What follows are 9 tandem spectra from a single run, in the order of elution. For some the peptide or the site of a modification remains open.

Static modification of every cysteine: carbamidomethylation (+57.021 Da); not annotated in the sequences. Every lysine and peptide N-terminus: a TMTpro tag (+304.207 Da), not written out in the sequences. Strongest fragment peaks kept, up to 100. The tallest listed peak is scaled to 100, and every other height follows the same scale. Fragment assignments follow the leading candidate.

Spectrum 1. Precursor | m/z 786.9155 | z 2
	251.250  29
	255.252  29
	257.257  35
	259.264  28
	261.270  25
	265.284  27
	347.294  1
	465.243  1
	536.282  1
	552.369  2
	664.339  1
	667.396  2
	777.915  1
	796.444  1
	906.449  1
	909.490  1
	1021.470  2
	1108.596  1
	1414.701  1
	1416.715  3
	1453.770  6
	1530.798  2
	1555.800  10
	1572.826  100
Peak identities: y2 +KT at 552.37 | y3 +D at 667.40 | y5 +NQ at 909.49 | y7 +AQ at 1108.60 | b1 +C at 465.24 | b2 +A at 536.28 | b3 +Q at 664.34 | b5 +NQ at 906.45 | b6 +D at 1021.47 | b7 +K at 1453.77 | prec-18^2 at 777.92 | prec at 1572.83
Sequence: CAQNQDKT, fairly confident, 90%
Chemical formula: C52[13C]14H111N15[15N]4O22S
From protein: ATP synthase mitochondrial F1 complex assembly factor 1 (Atpaf1, G3GYU5)

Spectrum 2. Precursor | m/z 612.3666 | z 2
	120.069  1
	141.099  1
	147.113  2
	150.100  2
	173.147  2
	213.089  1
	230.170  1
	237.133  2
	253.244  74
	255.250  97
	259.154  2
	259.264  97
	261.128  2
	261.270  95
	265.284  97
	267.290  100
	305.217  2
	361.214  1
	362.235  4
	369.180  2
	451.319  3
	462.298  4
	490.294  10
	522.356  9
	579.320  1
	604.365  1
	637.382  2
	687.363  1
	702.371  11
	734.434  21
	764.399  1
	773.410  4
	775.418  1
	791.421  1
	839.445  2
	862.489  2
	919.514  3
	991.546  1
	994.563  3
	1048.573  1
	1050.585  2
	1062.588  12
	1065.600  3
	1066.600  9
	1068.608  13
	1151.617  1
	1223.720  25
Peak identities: y1 +K at 451.32 | y2 +A at 522.36 | y3 +D at 637.38 | y4 +P at 734.43 | b3 +AGG at 490.29 | b5 +PD at 702.37 | b6 +A at 773.41 | a3 at 462.30 | prec at 1223.72
Sequence: AGGPDAK, fairly confident, 85%; else GAGPDAK, doubtful, 5%
The peaks leave doubt about the order of one residue pair.
Chemical formula: C41[13C]14H92N10[15N]4O16

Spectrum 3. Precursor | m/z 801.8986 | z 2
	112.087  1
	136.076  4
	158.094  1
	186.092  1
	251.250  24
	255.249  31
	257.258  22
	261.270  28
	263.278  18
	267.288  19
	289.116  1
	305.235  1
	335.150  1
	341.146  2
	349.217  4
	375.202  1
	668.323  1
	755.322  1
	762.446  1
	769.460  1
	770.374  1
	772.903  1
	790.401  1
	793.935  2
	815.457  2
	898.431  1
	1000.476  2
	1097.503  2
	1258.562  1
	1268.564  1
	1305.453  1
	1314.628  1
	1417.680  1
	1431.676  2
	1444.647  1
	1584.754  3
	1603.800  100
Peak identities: y8 at 898.43 | y1-17 at 158.09 | R-17 immonium at 112.09 | Y immonium at 136.08
Sequence: SPDTTSPSYSTR, tentative, 60%; else none of these, tentative, 40%

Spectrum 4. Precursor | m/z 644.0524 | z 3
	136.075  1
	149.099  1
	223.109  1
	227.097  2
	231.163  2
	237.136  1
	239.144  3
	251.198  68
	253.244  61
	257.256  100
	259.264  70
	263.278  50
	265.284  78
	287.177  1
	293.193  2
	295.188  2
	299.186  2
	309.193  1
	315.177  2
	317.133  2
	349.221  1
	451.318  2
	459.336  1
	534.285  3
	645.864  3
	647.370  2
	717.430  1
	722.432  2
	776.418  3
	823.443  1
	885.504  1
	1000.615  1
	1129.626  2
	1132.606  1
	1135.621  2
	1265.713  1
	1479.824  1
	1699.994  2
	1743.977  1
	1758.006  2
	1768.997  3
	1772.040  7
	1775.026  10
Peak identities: y1 +K at 451.32 | y4 +GDV at 722.43 | b2 +ND at 534.29 | b3 +L at 647.37 | b4 +E at 776.42 | b6 +KG at 1265.71 | b8 +DV at 1479.82
Sequence: NDLEKGDVK, fairly confident, 90%
Chemical formula: C66[13C]21H147N15[15N]6O26

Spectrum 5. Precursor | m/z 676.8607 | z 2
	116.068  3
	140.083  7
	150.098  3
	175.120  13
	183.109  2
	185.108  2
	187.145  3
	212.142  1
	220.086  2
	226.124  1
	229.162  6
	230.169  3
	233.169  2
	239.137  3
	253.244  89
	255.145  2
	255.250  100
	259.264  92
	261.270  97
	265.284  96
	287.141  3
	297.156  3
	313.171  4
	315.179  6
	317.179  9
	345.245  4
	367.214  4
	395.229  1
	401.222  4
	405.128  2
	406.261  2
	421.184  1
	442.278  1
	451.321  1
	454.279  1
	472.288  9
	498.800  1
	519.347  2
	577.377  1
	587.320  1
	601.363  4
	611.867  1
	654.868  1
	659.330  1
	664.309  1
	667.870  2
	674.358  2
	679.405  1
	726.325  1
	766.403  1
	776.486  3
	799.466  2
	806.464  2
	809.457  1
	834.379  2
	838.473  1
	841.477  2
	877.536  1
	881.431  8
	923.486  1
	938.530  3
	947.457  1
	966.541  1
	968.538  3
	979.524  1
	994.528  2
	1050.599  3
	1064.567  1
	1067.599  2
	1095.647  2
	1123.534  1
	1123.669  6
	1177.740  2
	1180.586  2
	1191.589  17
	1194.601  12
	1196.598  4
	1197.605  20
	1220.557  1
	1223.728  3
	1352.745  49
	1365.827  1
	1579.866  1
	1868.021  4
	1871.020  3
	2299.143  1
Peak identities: y1 +R at 175.12 | y4 +LSP at 472.29 | y5 +D at 587.32 | y6 +S at 674.36 | y7 +C at 834.38 | y8 +L at 947.46 | b1 +T at 406.26 | b2 +L at 519.35 | b4 +CS at 766.40 | b5 +D at 881.43 | b6 +L at 994.53 | y2-17 at 255.15 | y4-18 at 454.28
Sequence: TLCSDLSPR, fairly confident, 90%
Chemical formula: C50[13C]7H98N14[15N]2O19S
From protein: Xaa-Pro aminopeptidase 1 (Xpnpep1, A0A8C2MYB7)

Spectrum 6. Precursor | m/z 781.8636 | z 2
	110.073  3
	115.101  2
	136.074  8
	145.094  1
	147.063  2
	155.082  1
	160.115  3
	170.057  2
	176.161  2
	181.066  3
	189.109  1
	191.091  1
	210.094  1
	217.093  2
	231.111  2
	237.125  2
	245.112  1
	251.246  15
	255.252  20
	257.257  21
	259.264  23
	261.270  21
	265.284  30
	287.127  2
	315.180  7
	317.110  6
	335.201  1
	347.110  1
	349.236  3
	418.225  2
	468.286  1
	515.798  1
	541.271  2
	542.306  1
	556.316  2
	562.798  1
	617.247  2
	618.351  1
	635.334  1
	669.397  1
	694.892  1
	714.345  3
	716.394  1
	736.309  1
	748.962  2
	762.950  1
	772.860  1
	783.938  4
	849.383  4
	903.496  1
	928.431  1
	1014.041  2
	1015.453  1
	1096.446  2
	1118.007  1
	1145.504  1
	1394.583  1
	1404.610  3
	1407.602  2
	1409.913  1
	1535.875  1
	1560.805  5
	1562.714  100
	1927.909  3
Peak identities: y3 +GWR at 418.23 | y7 at 849.38 | b1 +Y at 468.29 | b3 +MD at 714.35 | b7 at 1145.50 | prec-18^2 at 772.86 | prec at 1562.71 | Y immonium at 136.07
Sequence: YMDQSSEGWR, fairly confident, 90%
Chemical formula: C61[13C]7H100N16[15N]2O22S

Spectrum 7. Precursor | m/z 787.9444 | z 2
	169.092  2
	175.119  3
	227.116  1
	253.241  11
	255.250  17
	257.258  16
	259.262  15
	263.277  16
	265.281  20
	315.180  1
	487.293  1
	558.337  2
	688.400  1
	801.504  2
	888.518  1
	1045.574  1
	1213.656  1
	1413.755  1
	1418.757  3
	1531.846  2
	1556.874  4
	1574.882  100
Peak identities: y1 +R at 175.12 | y4 +QLA at 487.29 | y5 +A at 558.34 | y10 at 1045.57 | y12 +PA at 1213.66 | b5 at 688.40 | b7 +LS at 888.52 | prec at 1574.88
Sequence: GPAGTLSEAQLAR, fairly confident, 90%
Chemical formula: C61[13C]7H116N18[15N]2O22

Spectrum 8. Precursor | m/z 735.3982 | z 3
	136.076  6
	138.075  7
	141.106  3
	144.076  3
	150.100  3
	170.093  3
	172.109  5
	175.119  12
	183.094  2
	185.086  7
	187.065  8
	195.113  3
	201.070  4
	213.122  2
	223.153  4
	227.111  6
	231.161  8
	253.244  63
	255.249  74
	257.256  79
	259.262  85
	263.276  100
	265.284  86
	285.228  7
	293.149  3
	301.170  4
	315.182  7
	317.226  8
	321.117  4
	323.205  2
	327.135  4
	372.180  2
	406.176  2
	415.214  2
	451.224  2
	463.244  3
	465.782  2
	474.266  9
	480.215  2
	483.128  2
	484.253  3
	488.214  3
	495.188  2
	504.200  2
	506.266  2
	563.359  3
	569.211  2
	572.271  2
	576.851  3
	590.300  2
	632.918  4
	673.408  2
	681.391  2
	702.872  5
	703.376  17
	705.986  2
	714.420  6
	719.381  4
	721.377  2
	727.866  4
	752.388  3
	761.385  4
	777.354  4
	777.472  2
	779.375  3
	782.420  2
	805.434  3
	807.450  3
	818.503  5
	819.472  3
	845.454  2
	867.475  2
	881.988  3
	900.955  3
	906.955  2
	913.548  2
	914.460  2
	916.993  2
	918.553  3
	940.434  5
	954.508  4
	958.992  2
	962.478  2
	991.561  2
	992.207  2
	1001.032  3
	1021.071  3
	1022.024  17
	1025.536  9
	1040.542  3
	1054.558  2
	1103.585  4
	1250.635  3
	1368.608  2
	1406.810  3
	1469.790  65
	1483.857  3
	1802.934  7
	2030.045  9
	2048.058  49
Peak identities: y1 +R at 175.12 | y4 +EGI at 474.27 | y7 +GMD at 777.35 | y12 at 1368.61 | y13^2 +K at 900.96 | b7^2 at 714.42 | b12^2 at 958.99 | b13 +I at 2030.05 | y5-17 at 572.27 | Y immonium at 136.08
Sequence: VKGEEIYGMDEGIR, fairly confident, 90%
Chemical formula: C84[13C]14H160N20[15N]4O30S

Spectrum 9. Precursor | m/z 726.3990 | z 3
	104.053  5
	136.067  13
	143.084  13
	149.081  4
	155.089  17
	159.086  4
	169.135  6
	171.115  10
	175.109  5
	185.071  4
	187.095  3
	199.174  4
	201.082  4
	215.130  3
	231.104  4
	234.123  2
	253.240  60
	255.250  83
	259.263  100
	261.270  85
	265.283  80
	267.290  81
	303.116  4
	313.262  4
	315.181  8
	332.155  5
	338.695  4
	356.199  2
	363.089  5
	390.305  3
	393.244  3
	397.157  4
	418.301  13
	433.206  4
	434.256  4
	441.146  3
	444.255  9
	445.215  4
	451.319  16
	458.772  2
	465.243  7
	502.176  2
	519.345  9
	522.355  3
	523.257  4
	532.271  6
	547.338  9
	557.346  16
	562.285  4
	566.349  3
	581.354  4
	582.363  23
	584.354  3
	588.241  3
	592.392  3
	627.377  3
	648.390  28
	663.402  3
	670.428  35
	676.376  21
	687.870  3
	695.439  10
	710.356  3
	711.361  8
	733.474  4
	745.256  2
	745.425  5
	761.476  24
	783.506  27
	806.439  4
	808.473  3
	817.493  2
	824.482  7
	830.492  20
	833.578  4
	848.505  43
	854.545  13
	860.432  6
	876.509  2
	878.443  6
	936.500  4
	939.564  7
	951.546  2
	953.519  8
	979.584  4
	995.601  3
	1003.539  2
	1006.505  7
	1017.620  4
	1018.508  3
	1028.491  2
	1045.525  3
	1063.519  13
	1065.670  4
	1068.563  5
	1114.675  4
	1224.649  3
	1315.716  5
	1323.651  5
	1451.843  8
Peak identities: y4 at 444.26 | y5 +L at 557.35 | y6 +I at 670.43 | y7 +I at 783.51 | y8 +A at 854.55 | y9 +Y at 1017.62 | y10 +P at 1114.68 | b1 +I at 418.30 | b2 +E at 547.34 | b3 +E at 676.38 | b5 +SD at 878.44 | b6 +Q at 1006.51 | b7 +G at 1063.52 | b9 +PY at 1323.65 | y3-17 at 356.20 | b5-18 at 860.43 | b7-18 at 1045.53 | a1 at 390.31 | a2 at 519.35 | a3 at 648.39
Sequence: IEESDQGPYAIILAPTR, confident, 99%
Chemical formula: C91[13C]7H158N22[15N]2O31
From protein: Probable ATP-dependent RNA helicase DDX23 (Ddx23, G3I6K0)

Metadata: The sample material stems from Cricetulus griseus. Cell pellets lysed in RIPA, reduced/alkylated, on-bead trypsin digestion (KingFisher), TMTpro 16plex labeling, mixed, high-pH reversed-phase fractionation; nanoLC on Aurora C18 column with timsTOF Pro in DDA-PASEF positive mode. Recorded for this sample: run type: fraction series; strain: CHO-K1 GS; material: cells; extract: tryptic peptides, high pH reversed-phase fraction; fraction: fraction 2. The proteins underwent trypsin digestion. The measurements were made on timsTOF Pro.